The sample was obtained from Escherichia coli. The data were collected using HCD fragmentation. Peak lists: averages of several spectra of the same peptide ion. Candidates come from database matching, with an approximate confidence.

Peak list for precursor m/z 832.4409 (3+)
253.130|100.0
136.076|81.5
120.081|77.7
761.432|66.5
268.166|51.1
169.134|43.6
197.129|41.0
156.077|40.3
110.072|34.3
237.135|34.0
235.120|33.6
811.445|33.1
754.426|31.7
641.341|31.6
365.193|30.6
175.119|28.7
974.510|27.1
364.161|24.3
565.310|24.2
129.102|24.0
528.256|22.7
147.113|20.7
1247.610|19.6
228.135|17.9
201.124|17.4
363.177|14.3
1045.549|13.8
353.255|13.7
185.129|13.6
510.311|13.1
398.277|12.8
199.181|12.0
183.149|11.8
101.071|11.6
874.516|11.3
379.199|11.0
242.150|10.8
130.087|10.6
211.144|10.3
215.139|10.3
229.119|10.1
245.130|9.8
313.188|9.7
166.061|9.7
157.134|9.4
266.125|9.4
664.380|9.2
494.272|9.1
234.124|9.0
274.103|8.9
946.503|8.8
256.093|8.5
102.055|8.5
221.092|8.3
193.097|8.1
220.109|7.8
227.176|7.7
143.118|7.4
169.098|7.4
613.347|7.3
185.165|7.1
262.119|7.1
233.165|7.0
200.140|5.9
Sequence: VHQYLLGYASDLNFLPVALQPH (almost certain)
PTMs: none
Chemical formula: C118H175N29O31
Protein match: Acyl-CoA thioesterase 2 (tesB, P0AGG2)
Taxon: Escherichia coli
Residues whose order the peaks leave open: V1-H2, S10-D11, L12-F14, L19-Q20
Ion assignments:
- 101.071: Imm-Q
- 110.072: Imm-H
- 120.081: Imm-F
- 136.076: Imm-Y
- 156.077: y(1)
- 157.134: internal-AL-CO
- 169.134: internal-PV-CO
- 183.149: internal-LP-CO
- 185.129: internal-AL
- 193.097: internal-GY-CO
- 197.129: internal-PV
- 199.181: internal-LL-CO
- 200.140: internal-LN-CO
- 201.124: internal-DL-CO
- 211.144: internal-LP
- 221.092: internal-GY
- 227.176: internal-LL
- 228.135: internal-LN
- 229.119: internal-DL
- 234.124: internal-NF-CO
- 235.120: y(2)-H2O
- 237.135: b(2)
- 242.150: internal-LQ
- 253.130: y(2)
- 256.093: internal-ASD-H2O
- 262.119: internal-NF
- 266.125: internal-HQ
- 268.166: internal-PVA
- 274.103: internal-ASD
- 313.188: internal-ALQ
- 363.177: y(3)-H2O
- 364.161: y(3)-NH3
- 365.193: b(3)
- 494.272: y(4)
- 528.256: b(4)
- 565.310: y(5)
- 613.347: a(5)
- 641.341: b(5)
- 664.380: y(6)
- 754.426: b(6)
- 761.432: y(7)
- 811.445: b(7)
- 874.516: y(8)
- 946.503: a(8)
- 974.510: b(8)
- 1045.549: b(9)
- 1247.610: b(11)